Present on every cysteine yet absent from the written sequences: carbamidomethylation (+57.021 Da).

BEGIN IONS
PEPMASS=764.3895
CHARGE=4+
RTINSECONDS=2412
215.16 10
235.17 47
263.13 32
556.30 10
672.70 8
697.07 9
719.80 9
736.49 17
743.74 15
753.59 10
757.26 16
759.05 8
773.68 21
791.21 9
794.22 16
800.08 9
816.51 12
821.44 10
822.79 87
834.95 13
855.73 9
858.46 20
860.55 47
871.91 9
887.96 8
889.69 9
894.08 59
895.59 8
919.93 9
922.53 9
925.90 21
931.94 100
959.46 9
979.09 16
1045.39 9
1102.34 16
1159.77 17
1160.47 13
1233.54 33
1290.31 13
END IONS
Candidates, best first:
#1 YVLTLFDDMLQEDKSRVELFHSAAAR - 99%
Precursor error: +0.3 ppm
Explained intensity: 69%
Cleavages seen: 13 of 25
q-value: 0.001
Taxon: Caenorhabditis elegans
Stretches of unproven order: Y1-V2, S15-R26
Peak assignments: 931.94 y24+++; 822.79 y21+++; 894.08 y23+++; 860.55 y22+++; 235.17 a2; 1233.54 y21++; 263.13 b2; 773.68 y20+++; 858.46 y15++; 1159.77 y20++; 736.49 y13++; 794.22 y14++; 979.09 y17++; 1102.34 y19++; 922.53 y16++; 697.07 y18+++; 672.70 y12++

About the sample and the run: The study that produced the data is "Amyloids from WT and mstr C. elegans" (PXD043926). Derived from Caenorhabditis elegans. Recorded for this sample: strain: N2; genotype: wild type; material: whole worms; time: young adult; extract: amyloid enrichment (water-recovered, NaCl-precipitated insoluble fraction). Protein cleavage by trypsin. Precursors were fragmented using HCD; instrument: Orbitrap Fusion Lumos. MS2 resolution: low (0.5 m/z tolerance).